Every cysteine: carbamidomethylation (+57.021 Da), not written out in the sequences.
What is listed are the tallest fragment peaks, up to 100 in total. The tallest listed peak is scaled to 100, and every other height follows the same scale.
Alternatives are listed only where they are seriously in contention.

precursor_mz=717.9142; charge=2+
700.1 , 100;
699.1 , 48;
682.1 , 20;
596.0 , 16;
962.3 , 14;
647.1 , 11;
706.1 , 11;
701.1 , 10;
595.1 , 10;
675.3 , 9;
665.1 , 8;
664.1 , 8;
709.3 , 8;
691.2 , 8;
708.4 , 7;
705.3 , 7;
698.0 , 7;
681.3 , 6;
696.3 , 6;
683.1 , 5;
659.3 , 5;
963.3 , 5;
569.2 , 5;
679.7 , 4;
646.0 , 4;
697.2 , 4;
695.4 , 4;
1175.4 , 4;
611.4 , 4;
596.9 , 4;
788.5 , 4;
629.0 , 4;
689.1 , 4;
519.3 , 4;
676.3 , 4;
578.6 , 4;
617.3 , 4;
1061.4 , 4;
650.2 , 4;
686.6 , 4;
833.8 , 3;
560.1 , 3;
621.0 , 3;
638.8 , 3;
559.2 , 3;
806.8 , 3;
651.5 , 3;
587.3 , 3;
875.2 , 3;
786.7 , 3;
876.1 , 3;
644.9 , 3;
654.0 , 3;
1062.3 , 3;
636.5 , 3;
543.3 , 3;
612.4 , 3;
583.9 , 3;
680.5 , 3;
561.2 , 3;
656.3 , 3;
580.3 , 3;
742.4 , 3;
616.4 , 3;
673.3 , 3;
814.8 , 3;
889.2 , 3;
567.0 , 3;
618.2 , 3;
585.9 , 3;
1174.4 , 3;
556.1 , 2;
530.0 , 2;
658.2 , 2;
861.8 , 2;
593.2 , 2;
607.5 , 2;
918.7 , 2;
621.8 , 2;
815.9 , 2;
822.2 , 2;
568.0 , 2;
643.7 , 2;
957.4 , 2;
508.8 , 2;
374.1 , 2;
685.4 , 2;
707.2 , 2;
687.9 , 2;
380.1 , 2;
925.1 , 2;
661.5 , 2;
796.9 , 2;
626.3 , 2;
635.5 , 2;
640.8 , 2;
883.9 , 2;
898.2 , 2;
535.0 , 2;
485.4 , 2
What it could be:
1. FILVSSIGVGDSIK, 90%
Chemical formula: C66H111N15O20; Calculated mass: 1433.8130 Da; Precursor error: +0.6 ppm; Intensity explained: 12%; Cleavages seen: 7 of 13; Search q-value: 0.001; From protein: NAD(P)-binding domain-containing protein (KP509_10G087800, A0A8T2U710); Protein positions: 186-199; Observed mass: 1433.814 Da
Marked peaks: 675.3 y7, 875.2 y9, 962.3 y10, 1061.4 y11, 1174.4 y12, 374.1 b3, 560.1 b5, 647.1 b6, 1175.4 b12, 676.3 y7 M+1, 963.3 y10 M+1, 1062.3 y11 M+1

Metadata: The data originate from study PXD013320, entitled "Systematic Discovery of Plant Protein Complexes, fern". In terms of species, the sample is from Ceratopteris richardii. Experimental condition: run type: fraction series; material: frond extract; extract: native extract, size exclusion chromatography. The peptides result from digestion with trypsin. The measurements were made on Orbitrap Fusion. MS2 resolution: low (0.5 m/z tolerance).